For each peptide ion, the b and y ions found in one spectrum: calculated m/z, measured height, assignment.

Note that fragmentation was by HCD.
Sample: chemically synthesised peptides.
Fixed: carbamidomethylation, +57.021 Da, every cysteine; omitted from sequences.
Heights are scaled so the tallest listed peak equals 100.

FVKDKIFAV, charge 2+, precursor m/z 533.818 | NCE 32
820.493 <100> y7
118.086 <41> y1
189.123 <32> y2
247.144 <30> b2
410.750 <28> y7++
692.398 <28> y6
731.445 <25> b6
460.284 <18> y8++
475.279 <15> b8++
878.513 <15> b7
949.551 <13> b8
439.760 <11> b7++
618.361 <10> b5
490.266 <9> b4
336.192 <7> y3
577.371 <7> y5
919.561 <6> y8
449.276 <3> y4

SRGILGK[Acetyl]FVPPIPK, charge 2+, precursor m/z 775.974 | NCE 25
244.166 <100> y2
1307.783 <97> b12
1000.594 <65> b9
551.355 <48> y5
654.395 <11> b12++
549.327 <10> b10++
597.853 <8> b11++
147.113 <4> y1
244.140 <4> b2
500.801 <4> b9++
527.330 <3> b5
702.922 <3> b13++
754.457 <3> b7
901.525 <3> b8
454.302 <2> y4
650.424 <2> y6
1024.619 <2> y9
967.598 <1> y8
1097.647 <1> b10

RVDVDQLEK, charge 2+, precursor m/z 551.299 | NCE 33
713.358 <100> b6
585.299 <84> b5
147.113 <61> y1
826.442 <45> b7
955.484 <45> b8
371.204 <24> b3
276.155 <22> y2
470.272 <15> b4
517.298 <12> y4
389.239 <10> y3
357.182 <7> b6++
293.153 <6> b5++
731.393 <6> y6
256.177 <3> b2
632.325 <3> y5
846.420 <3> y7
259.153 <2> y4++

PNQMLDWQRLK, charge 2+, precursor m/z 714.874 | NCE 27
730.436 <100> y5
340.162 <74> b3
666.348 <71> y10++
845.463 <66> y6
958.547 <63> y7
699.313 <55> b6
212.103 <52> b2
1089.587 <50> y8
471.202 <36> b4
1217.646 <35> y9
609.327 <29> y9++
641.822 <29> b10++
585.280 <28> b9++
416.298 <20> y3
544.357 <20> y4
584.286 <19> b5
147.113 <12> y1
1331.689 <12> y10
260.197 <9> y2
1169.552 <8> b9
1282.636 <6> b10
885.392 <4> b7
1013.451 <4> b8